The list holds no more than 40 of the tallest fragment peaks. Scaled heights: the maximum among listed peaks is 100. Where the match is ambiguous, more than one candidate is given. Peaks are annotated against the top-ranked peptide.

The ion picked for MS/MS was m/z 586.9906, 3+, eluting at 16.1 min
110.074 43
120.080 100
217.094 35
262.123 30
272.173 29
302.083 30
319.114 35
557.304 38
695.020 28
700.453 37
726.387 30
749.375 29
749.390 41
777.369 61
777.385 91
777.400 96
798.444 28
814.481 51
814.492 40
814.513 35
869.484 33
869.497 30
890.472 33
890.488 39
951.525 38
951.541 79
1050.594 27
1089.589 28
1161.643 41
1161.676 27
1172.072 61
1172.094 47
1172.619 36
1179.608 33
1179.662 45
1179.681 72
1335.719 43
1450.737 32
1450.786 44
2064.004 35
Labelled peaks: 777.385 (b7) | 749.390 (a7) | 557.304 (y5) | 890.472 (b8) | 869.484 (y8) | 798.444 (y7)
Peptide call: YGTREAVIAQISSHVK
P(correct): 90%
Modified residues: none | Formula: C77H127N23O24 | Monoisotopic mass: 1757.9424 Da | Matched intensity: 15% | Backbone bonds with an ion: 4 of 15 | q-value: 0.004 | From protein: Disintegrin and metalloproteinase domain-containing protein 10 (ADAM10, O14672) | Measured neutral mass: 1757.950 Da | Order not fixed by the main ion series: Y1-V7, Q10-I11, S12-K16

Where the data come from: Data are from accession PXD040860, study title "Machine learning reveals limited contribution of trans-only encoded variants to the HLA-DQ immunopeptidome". The origin of the sample is Homo sapiens. Recorded for this sample: run type: fraction series; strain: IHW09075; material: HLA-homozygous B lymphoblastoid cells; medium: RPMI with 15% fetal bovine serum and sodium pyruvate; extract: HLA-DQ-bound peptides (SPVL3 antibody affinity eluate); fraction: RP-HPLC fraction 21. Enzyme: none (no digestion step). What were the spectra measured on? TripleTOF 5600.